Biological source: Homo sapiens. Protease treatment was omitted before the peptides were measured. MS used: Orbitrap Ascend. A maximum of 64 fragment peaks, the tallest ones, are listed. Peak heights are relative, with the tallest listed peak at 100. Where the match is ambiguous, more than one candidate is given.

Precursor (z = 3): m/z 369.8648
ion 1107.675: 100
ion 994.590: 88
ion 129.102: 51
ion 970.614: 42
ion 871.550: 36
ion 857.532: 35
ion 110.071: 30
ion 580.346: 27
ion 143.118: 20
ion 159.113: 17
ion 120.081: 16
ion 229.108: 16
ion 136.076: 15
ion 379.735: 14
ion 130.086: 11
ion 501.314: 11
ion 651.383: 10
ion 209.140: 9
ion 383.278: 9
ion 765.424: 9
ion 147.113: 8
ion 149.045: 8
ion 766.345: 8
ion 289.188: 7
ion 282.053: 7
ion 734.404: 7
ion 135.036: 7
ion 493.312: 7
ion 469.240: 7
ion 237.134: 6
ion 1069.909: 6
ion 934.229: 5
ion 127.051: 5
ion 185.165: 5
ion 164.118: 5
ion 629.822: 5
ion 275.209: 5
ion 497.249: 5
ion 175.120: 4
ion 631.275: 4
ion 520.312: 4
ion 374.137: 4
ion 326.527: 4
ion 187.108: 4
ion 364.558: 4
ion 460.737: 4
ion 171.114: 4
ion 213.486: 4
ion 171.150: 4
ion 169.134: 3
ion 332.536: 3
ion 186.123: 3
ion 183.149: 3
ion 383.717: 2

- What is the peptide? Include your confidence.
  AVGDNASAFKK (99%)

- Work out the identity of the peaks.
  120.081 = imm(F) | 129.102 = y(1)-H2O | 130.086 = y(1)-NH3 | 143.118 = a(2) | 147.113 = y(1) | 171.114 = b(2) | 275.209 = y(2) | 469.240 = y(9)++ | 493.312 = y(4) | 580.346 = y(5) | 651.383 = y(6) | 765.424 = y(7)